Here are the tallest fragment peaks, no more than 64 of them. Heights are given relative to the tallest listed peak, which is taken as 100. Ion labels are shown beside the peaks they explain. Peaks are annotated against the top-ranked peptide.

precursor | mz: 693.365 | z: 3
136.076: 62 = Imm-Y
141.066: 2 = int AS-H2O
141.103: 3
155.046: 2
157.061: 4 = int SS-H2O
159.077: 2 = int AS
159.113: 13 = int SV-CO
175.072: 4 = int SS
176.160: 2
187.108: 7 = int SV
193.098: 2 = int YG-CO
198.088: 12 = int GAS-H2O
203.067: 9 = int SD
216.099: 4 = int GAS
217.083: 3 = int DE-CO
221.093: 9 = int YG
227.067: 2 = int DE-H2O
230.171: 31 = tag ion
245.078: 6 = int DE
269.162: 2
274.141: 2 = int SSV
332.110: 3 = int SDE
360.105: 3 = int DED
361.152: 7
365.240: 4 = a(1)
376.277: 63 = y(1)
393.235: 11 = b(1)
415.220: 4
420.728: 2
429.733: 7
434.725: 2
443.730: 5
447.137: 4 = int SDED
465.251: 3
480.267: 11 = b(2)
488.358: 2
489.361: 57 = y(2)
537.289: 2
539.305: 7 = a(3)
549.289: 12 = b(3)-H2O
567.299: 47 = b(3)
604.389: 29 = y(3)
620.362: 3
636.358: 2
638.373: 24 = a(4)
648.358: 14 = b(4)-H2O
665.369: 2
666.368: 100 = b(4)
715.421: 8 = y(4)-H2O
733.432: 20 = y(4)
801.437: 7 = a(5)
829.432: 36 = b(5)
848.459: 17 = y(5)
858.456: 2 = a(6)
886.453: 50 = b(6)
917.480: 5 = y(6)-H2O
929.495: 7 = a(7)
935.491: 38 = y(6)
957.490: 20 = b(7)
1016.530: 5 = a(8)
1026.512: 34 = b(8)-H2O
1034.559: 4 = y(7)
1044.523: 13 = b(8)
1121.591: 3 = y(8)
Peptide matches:
- [+229.1629]-YSSVYGASVSDEDLK[+229.1629], very strong, 99%
Calculated mass: 2077.0621 Da
Matched intensity: 94%
Bond coverage: 14 of 14
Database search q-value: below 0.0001
Source protein: MICOS complex subunit Mic19 (Chchd3, Q9CRB9)
Protein positions: 49-63

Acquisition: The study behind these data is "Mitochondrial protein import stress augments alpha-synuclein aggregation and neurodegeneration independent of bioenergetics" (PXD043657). The sample was taken from Mus musculus. The sample: material: spinal cord, Triton X-100 insoluble fraction; extract: 0.5% Triton X-100 insoluble fraction. For digestion, trypsin was used. MS used: Orbitrap Fusion Lumos.